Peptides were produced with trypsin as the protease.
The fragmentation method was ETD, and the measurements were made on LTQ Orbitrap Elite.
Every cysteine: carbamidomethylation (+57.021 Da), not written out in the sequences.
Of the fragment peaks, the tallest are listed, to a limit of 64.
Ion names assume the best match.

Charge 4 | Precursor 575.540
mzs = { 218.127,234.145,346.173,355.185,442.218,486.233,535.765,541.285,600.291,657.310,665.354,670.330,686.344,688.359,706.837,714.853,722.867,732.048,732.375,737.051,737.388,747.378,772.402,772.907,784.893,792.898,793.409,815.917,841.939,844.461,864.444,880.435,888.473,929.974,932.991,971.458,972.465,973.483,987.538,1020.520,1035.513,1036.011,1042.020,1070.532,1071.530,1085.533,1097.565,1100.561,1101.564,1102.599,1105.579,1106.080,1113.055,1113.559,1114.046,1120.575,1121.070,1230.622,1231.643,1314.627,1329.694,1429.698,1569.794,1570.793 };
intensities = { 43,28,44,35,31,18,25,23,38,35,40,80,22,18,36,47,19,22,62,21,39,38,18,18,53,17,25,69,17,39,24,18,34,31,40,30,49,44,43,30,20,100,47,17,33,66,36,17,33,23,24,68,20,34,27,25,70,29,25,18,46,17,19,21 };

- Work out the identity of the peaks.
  {"y2 +SK": 234.145, "y6": 686.344, "z2 +SK": 218.127, "z3 +H": 355.185, "z4 +S": 442.218, "z5 +V": 541.285, "z6 +E": 670.330, "z9 +DVS": 971.458, "z9++": 486.233, "z10 +V": 1070.532, "z10++": 535.765, "z11++ +E": 600.291, "z12++ +N": 657.310, "z13++ +V": 706.837, "z14++ +R": 784.893, "z18++": 1035.513, "c3 +VND": 346.173, "c6 +CIL": 732.375, "c7 +R": 888.473, "c8 +V": 987.538, "c10 +NE": 1230.622, "c11 +V": 1329.694, "c11++": 665.354, "c12++ +D": 722.867, "c13++ +V": 772.402, "c14++ +S": 815.917, "c15++ +E": 880.435, "c16++ +V": 929.974, "c17++ +S": 973.483, "c18++ +H": 1042.020, "c19++ +S": 1085.533, "z9+H": 972.465, "z10+H": 1071.530, "z12+H": 1314.627, "z14+H": 1569.794, "c13++ isotope": 772.907, "z14+H isotope": 1570.793}

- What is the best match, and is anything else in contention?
  VNDCILRVNEVDVSEVSHSK
Chance of being right: 99%

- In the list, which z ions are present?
  z2, z3, z4, z5, z6, z9, z10, z11, z12, z13, z14 and z18.